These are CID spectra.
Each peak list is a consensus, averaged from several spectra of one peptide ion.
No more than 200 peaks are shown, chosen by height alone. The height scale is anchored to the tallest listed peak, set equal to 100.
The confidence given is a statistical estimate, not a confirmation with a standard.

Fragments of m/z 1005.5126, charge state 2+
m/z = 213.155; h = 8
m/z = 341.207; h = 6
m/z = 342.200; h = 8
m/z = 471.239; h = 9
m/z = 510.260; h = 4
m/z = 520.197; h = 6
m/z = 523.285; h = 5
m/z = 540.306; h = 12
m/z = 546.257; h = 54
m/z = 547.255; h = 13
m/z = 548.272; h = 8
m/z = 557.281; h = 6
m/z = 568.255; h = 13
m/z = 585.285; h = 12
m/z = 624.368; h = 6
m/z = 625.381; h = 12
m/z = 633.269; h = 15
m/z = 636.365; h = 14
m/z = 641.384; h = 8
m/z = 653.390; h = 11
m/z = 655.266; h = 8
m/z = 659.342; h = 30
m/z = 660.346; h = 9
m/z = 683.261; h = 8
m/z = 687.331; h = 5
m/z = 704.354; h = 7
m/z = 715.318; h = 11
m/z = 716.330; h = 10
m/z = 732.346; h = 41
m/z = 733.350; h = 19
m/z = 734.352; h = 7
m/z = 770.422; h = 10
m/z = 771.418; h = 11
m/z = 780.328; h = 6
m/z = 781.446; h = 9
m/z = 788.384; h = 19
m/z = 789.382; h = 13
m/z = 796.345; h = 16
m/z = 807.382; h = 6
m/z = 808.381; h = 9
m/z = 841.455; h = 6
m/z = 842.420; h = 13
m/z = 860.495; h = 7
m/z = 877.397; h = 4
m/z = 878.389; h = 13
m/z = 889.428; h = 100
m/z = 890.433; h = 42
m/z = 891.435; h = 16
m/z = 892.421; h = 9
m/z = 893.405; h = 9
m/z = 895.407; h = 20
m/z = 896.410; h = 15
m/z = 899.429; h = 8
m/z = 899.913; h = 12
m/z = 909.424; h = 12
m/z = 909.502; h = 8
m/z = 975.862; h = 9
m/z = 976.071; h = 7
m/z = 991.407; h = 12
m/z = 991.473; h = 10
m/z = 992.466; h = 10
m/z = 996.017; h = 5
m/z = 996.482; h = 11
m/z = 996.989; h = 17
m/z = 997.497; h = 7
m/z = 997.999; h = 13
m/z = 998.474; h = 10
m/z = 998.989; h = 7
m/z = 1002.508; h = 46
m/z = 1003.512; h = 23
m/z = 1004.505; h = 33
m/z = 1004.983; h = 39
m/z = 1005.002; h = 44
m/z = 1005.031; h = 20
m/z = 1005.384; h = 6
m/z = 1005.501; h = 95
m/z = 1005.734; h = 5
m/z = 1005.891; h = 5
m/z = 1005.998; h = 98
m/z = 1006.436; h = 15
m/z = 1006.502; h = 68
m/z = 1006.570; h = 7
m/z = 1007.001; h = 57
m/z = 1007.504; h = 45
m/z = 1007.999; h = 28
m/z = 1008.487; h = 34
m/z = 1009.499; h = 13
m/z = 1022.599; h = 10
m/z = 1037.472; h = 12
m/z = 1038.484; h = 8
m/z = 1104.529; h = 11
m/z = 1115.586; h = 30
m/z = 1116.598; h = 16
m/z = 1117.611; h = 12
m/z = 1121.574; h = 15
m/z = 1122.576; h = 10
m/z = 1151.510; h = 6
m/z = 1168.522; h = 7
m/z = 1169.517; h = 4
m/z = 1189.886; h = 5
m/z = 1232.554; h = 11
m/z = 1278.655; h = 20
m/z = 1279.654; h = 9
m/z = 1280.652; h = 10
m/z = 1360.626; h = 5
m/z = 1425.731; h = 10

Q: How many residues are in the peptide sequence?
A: The peptide has 17 residues.

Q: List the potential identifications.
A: LVEENFYLITELGEQGR
Confidence: 99%

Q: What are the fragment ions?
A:
y5	546.257
y6 +L	659.342
y7 +E	788.384
y8 +T	889.428
y9 +I	1002.508
y10 +L	1115.586
y11 +Y	1278.655
y12 +F	1425.731
y15(2+) +EEN	899.429
b2 +LV	213.155
b3 +E	342.200
b4 +E	471.239
b5 +N	585.285
b6 +F	732.346
b7 +Y	895.407
b8 +L	1008.487
b9 +I	1121.574
y12-18(2+)	704.354
b5-17	568.255
b6-17	715.318
b7-18	877.397
b7-17	878.389
b8-17	991.473
b9-17	1104.529
a5	557.281
precursor-18(2+)	996.482
precursor-17(2+)	996.989
precursor(2+)	1005.501
internal EENF	520.197
y5 iso1	547.255
y6 iso1	660.346
b6-17 iso1	716.330
b6 iso1	733.350
b6 iso2	734.352
y7 iso1	789.382
y8 iso1	890.433
y8 iso2	891.435
b7 iso1	896.410
b8-17 iso1	992.466
precursor-17(2+) iso1	997.497
precursor-17(2+) iso2	997.999
y9 iso1	1003.512
precursor(2+) iso1	1005.998
precursor(2+) iso2	1006.502
precursor(2+) iso3	1007.001
b8 iso1	1009.499
y10 iso1	1116.598
y10 iso2	1117.611
b9 iso1	1122.576
y11 iso1	1279.654
y11 iso2	1280.652

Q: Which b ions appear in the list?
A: b2, b3, b4, b5, b6, b7, b8 and b9.

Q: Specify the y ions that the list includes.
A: y5, y6, y7, y8, y9, y10, y11, y12 and y15.